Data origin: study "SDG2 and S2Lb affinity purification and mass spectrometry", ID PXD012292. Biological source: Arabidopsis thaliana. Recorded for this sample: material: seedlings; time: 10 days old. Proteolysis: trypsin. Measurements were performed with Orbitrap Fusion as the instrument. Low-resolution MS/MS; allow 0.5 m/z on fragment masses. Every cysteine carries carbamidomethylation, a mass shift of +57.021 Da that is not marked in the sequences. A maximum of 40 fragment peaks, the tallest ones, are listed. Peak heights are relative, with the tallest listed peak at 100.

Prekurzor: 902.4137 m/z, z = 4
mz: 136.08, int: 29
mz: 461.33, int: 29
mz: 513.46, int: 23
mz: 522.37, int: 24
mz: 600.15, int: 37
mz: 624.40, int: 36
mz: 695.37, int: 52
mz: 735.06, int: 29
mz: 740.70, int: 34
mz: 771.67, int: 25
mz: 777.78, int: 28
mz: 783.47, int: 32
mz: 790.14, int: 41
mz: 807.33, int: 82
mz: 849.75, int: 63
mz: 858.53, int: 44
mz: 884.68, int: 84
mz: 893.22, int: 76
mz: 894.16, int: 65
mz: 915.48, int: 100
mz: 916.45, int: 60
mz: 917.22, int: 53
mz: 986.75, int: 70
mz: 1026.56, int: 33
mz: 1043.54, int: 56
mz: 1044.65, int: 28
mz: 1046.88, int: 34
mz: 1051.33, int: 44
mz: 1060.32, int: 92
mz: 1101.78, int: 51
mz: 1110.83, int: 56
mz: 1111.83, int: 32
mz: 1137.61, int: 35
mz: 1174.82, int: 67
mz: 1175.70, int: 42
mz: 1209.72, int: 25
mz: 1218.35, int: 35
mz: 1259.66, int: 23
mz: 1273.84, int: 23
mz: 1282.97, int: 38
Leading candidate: EVLKQENSEGAQEHQYTFTQSEQGYAYENAK, 0.90
Mods: none; Elemental formula: C155H228N42O58; Monoisotopic mass: 3605.6183 Da; Intensity explained: 57%; Cleavages seen: 12 of 30; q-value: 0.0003
Explained peaks:
461.33  y4
624.40  y5 +Y
695.37  y6 +A
858.53  y7 +Y
915.48  y8 +G
1043.54  y9 +Q
522.37  y9++
1259.66  y11 +SE
1046.88  y27+++
986.75  b17++
1060.32  b18++ +F
1110.83  b19++ +T
740.70  b19+++
1174.82  b20++ +Q
783.47  b20+++
1218.35  b21++ +S
1282.97  b22++ +E
513.46  y9-H2O++
1273.84  b22-H2O++
735.06  b19-H2O+++ or b19-NH3+++
777.78  b20-H2O+++ or b20-NH3+++
136.08  immonium Y
916.45  y8 13C
1044.65  y9 13C